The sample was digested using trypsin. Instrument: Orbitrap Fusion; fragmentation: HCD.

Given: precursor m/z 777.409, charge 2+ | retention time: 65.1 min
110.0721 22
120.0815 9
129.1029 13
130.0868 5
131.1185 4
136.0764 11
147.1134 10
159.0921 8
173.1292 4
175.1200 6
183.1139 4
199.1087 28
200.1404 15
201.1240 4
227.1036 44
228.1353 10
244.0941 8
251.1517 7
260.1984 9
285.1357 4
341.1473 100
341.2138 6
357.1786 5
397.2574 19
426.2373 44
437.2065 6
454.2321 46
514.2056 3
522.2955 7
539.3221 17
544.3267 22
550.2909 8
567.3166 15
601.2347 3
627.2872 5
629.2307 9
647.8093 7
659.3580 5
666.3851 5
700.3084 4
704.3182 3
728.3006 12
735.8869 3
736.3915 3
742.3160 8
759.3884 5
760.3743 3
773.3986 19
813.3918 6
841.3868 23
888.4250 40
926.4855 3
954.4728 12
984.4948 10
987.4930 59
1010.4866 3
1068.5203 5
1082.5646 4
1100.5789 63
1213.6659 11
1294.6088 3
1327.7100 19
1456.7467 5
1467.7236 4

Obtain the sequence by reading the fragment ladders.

The precursor appears at m/z 777.409 with charge 2+; its neutral mass is 1552.803 Da.

y series read C-terminus first; origin at water plus a proton (19.018):
y1 147.1134: +128.0956 = K
y2 260.1984: +113.0850 = L/I
y3 397.2574: +137.0590 = H
y4 544.3267: +147.0693 = F
y5 659.3580: +115.0313 = D
y6 773.3986: +114.0406 = N
y7 888.4250: +115.0264 = D
y8 987.4930: +99.0680 = V
y9 1100.5789: +113.0859 = L/I
y10 1213.6659: +113.0870 = L/I
y11 1327.7100: +114.0441 = N
y12 1456.7467: +129.0367 = E
How far from the last y ion to MH+? 97.06 = P

From the N-terminus, the b series, with one proton (1.007) as its origin:
b2 227.1036: +226.0963 = a mass that would fit E + P
b3 341.1473: +114.0437 = N
b4 454.2321: +113.0848 = L/I
b5 567.3166: +113.0845 = L/I
b6 666.3851: +99.0685 = V
b 1010.4866: +344.1015 = an open gap
b 1294.6088: +284.1222 = a mass that would fit F + H
Subtracting water and the last b ion from MH+: 241.19 = a mass that would fit K + L/I

The matching sequence is PENILVDNDFHIK, which has a calculated mass of 1552.789 Da. The masses do not tell L from I, so that choice is not read from the ladders.

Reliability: almost certain
Labelled peaks: 110.0721 -> Imm-H | 120.0815 -> Imm-F | 129.1029 -> y(1)-H2O | 130.0868 -> y(1)-NH3 | 147.1134 -> y(1) | 199.1087 -> a(2) | 200.1404 -> NI-CO internal | 227.1036 -> b(2) | 228.1353 -> NI internal | 244.0941 -> EN internal | 251.1517 -> HI internal | 260.1984 -> y(2) | 285.1357 -> FH internal | 341.1473 -> b(3) | 357.1786 -> ENI internal | 397.2574 -> y(3) | 426.2373 -> a(4) | 437.2065 -> b(4)-NH3 | 454.2321 -> b(4) | 514.2056 -> NDFH internal | 539.3221 -> a(5) | 544.3267 -> y(4) | 550.2909 -> b(5)-NH3 | 567.3166 -> b(5) | 647.8093 -> b(11)^2 | 659.3580 -> y(5) | 666.3851 -> b(6) | 773.3986 -> y(6) | 888.4250 -> y(7) | 987.4930 -> y(8) | 1010.4866 -> b(9) | 1082.5646 -> y(9)-H2O | 1100.5789 -> y(9) | 1213.6659 -> y(10) | 1294.6088 -> b(11) | 1327.7100 -> y(11) | 1456.7467 -> y(12)